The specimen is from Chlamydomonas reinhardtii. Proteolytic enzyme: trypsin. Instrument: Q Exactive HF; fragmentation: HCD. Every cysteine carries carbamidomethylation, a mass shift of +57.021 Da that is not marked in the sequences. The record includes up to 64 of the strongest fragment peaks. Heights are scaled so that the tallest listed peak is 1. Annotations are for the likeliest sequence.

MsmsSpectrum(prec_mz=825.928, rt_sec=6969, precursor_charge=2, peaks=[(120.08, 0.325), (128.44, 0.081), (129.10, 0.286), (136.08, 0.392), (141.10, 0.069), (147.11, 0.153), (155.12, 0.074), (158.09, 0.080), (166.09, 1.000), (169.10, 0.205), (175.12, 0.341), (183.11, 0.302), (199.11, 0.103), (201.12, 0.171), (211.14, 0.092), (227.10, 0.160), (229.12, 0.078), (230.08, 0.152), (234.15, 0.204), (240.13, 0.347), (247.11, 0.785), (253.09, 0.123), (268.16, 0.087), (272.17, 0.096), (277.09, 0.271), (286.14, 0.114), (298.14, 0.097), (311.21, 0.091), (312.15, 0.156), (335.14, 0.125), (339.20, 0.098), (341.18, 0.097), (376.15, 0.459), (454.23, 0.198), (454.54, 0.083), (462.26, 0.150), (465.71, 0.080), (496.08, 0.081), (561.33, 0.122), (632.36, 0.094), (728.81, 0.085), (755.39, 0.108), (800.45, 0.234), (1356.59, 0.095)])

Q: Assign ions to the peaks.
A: {"Imm-F": 120.08, "y1-H2O": 129.10, "y1": 147.11, "b2-CH4SO": 183.11, "y2": 234.15, "int. PAA": 240.13, "b2": 247.11, "int. EVG": 286.14, "b3-CH4SO": 312.15, "int. PAAV": 339.20, "int. TPAA": 341.18, "b3": 376.15, "int. PAAVD": 454.23, "y4": 462.26, "y5": 561.33, "y6": 632.36, "y8": 800.45}

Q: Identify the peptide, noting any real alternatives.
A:
- VM[Oxidation]EVGAFTPAAVDLSK (confidence 99%)

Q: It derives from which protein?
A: Radial spoke protein 11 (PF25, Q27YU3), residues 102 to 117.

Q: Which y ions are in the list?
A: y1, y2, y4, y5, y6 and y8.

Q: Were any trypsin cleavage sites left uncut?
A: No, none.

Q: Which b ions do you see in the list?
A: b2 and b3.